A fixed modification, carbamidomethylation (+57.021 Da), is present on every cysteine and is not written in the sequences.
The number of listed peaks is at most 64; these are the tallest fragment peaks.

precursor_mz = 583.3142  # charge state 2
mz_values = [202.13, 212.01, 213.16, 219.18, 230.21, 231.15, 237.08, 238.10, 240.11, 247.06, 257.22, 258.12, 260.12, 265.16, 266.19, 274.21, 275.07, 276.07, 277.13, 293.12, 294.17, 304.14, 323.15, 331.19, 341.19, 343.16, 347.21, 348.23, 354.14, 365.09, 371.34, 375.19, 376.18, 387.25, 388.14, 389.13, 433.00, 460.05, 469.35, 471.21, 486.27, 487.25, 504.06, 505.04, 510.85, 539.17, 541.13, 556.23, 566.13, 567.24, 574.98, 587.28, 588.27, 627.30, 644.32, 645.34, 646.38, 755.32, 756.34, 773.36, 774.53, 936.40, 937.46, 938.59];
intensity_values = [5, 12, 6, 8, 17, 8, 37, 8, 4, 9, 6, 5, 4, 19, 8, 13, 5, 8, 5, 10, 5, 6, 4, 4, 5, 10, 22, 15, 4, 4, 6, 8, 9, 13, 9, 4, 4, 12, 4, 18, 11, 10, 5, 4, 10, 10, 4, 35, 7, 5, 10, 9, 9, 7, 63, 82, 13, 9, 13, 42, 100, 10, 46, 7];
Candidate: AGTYEGTVIVR
Reliability: 99%
Could also be: -
Modifications: none
Formula: C51H84N14O17
Calculated monoisotopic mass: 1164.6139 Da
Mass error: -0.0 ppm
Explained intensity: 24%
Bonds covered: 7 of 10
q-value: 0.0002
Protein match: Minor extracellular protease Vpr (vpr, P29141)
Residues: 677-687
Protein's organism: Bacillus subtilis
Explained peaks: a_3 at 202.13 | b_3-H2O at 212.01 | y_2 at 274.21 | a_4 at 365.09 | b_4-H2O at 375.19 | y_3 at 387.25 | y_4 at 486.27 | b_5-H2O at 504.06 | y_5 at 587.28 | y_6-NH3 at 627.30 | y_6 at 644.32 | y_7-NH3 at 756.34 | y_7 at 773.36 | y_8 at 936.40

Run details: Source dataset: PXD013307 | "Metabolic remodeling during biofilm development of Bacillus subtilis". The sample was taken from Bacillus subtilis subsp. subtilis NCIB 3610 = ATCC 6051 = DSM 10. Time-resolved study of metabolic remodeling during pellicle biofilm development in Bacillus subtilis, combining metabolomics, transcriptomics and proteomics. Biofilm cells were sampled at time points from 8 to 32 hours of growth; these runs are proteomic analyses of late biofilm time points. Experimental condition: strain: NCIB 3610; material: pellicle biofilm cells; time: 28 h. Protease used: trypsin. These are HCD spectra. The fragment scans are low resolution (about ±0.5 m/z).